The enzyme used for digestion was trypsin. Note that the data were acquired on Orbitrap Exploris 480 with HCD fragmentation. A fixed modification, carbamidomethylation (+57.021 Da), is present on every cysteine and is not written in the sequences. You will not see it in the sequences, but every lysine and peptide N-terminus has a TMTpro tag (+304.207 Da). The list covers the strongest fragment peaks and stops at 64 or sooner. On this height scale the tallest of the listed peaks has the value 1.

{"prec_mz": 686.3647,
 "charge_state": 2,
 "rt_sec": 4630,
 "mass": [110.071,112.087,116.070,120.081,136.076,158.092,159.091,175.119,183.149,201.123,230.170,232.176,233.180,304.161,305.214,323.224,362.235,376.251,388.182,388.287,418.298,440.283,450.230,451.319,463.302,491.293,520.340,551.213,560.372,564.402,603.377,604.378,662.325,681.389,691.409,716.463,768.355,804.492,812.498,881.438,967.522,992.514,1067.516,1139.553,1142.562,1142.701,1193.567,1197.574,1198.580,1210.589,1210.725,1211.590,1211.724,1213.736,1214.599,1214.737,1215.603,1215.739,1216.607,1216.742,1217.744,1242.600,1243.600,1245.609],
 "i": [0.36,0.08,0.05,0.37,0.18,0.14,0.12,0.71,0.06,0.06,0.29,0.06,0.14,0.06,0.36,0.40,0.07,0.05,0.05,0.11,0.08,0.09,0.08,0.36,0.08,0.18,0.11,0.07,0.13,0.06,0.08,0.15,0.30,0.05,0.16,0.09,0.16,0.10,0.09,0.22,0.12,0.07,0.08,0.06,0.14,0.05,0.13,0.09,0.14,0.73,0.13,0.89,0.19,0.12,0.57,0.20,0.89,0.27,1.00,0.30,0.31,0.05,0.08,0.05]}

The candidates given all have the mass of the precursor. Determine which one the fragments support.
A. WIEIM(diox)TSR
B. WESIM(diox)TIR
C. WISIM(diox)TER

C

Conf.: good
What each peak is:
- 112.087: Imm-R-NH3
- 158.092: y1-NH3
- 159.091: Imm-W
- 175.119: y1
- 304.161: y2
- 305.214: whole tag
- 388.182: y3-NH3
- 463.302: a1
- 491.293: b1
- 551.213: y4-NH3
- 604.378: b2
- 691.409: b3
- 768.355: y6
- 804.492: b4
- 881.438: y7
- 967.522: b5